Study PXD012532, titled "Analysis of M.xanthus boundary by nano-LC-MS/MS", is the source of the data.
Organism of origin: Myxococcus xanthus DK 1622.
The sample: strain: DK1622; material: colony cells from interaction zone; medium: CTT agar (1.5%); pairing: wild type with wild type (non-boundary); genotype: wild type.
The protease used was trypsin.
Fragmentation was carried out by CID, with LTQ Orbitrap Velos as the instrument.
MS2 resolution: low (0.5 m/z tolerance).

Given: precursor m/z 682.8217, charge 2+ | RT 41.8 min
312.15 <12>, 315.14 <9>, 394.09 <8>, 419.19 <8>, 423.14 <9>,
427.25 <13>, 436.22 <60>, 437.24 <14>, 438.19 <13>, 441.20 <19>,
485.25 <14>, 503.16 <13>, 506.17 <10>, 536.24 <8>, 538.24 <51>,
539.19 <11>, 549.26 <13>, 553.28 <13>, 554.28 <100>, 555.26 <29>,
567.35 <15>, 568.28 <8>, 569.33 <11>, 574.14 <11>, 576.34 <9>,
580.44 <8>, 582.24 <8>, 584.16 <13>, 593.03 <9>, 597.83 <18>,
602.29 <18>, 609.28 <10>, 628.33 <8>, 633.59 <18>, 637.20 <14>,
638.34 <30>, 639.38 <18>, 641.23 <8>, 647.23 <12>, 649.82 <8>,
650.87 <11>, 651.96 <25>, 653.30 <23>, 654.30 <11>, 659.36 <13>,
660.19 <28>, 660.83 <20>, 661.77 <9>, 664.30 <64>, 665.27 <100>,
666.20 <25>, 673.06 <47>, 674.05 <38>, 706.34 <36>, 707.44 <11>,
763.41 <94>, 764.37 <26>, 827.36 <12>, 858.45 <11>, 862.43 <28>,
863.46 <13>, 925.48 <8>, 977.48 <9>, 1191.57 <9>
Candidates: {"GLGC[Carbamidomethyl]DVGPAPEHR": "almost certain"}
Molecular formula: C56H89N19O19S
Calculated mass: 1363.6303 Da
Matched intensity: 33%
Cleavages seen: 10 of 12
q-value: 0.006
Organism: Myxococcus xanthus
Measured neutral mass: 1363.629 Da
Residues the ladder does not order: G1-L2, H12-R13
Assignments: 763.41 [y7] | 538.24 [y4] | 706.34 [y6] | 862.43 [y8] | 764.37 [y7 iso1] | 441.20 [y3] | 597.83 [y11++] | 602.29 [b6] | 485.25 [b5-H2O] | 503.16 [b5] | 659.36 [b7] | 584.16 [b6-H2O] | 863.46 [y8 iso1] | 312.15 [y2] | 827.36 [b9] | 539.19 [y4 iso1] | 569.33 [y10++] | 707.44 [y6 iso1] | 609.28 [y5] | 977.48 [y9] | 423.14 [y3-H2O] | 641.23 [b7-H2O]